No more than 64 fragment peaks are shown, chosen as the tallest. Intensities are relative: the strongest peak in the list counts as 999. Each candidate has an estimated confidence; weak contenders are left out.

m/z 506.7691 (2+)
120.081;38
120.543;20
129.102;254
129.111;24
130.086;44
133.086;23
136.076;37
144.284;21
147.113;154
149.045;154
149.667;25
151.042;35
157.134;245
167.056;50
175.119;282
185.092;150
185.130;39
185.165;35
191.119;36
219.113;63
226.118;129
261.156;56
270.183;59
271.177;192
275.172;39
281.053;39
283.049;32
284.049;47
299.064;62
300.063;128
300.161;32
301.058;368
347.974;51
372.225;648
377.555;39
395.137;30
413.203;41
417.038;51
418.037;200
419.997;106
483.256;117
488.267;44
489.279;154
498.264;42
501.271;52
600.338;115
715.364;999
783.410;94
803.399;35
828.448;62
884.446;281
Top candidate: [+42.0106]-AAIDVEPQK
Confidence in the match: almost certain, 99%
Intensity explained: 52%
Cleavages seen: 7 of 8
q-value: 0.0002
Residues whose order the peaks leave open: A1-A2
Peaks accounted for:
- 715.364: y6
- 372.225: y3
- 129.102: y1-H2O
- 157.134: internal AI-CO
- 147.113: y1
- 185.092: b2
- 226.118: internal PQ
- 483.256: y4-H2O
- 600.338: y5
- 828.448: y7
- 270.183: a3
- 501.271: y4
- 130.086: y1-NH3
- 413.203: b4
- 275.172: y2
- 185.130: internal AI

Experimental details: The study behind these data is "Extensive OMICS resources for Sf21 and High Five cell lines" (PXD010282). Organisms in this study: Spodoptera frugiperda and Trichoplusia ni. The sample: strain: High Five; material: cells; extract: tryptic peptides, high pH reversed-phase prefractionated; method: MaxQuant Andromeda peak list, HCD FTMS. The proteins had been digested by trypsin. Where isotope peaks gave a fragment's charge, it was converted to its singly charged m/z.